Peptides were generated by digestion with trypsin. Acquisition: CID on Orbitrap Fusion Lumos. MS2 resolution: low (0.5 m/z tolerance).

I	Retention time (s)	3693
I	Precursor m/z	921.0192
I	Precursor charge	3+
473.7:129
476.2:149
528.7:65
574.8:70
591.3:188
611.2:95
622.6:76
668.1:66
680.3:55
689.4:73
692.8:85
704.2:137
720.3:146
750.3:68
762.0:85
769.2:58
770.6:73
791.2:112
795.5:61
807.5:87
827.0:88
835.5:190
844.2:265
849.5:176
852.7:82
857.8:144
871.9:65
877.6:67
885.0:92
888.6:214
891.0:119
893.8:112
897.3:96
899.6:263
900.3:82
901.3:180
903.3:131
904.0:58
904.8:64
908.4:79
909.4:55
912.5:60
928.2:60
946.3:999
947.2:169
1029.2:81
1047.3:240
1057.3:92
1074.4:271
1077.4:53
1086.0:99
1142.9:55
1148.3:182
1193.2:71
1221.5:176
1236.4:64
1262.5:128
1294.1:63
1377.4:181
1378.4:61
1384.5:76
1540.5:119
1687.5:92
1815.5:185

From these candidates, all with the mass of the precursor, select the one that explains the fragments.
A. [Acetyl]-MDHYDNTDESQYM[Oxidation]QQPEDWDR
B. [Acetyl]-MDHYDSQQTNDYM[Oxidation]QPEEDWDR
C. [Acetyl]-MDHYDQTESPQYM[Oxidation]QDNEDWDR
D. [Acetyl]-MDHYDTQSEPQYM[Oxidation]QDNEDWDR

[Acetyl]-MDHYDSQQTNDYM[Oxidation]QPEEDWDR, option B.

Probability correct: 99%
Fragment ions: 473.7 [y_7^2], 476.2 [y_3], 574.8 [b_9^2], 591.3 [y_4], 611.2 [y_9^2], 622.6 [b_10-H2O^2], 680.3 [b_11-H2O^2], 689.4 [b_11^2], 692.8 [y_10^2], 704.2 [b_5], 720.3 [y_5], 750.3 [y_11^2], 770.6 [b_12^2], 791.2 [b_6], 807.5 [y_12^2], 835.5 [b_13-H2O^2], 844.2 [b_13^2], 857.8 [y_13^2], 901.3 [b_7-H2O], 908.4 [b_14^2], 946.3 [y_7], 947.2 [y_7+i], 1029.2 [y_16^2 or b_8-H2O], 1047.3 [b_8], 1057.3 [y_8-NH3], 1074.4 [y_8], 1086.0 [b_17^2], 1148.3 [b_9], 1221.5 [y_9], 1236.4 [b_19^2], 1262.5 [b_10], 1294.1 [b_20^2], 1377.4 [b_11], 1378.4 [b_11+i], 1384.5 [y_10], 1540.5 [b_12], 1687.5 [b_13], 1815.5 [b_14]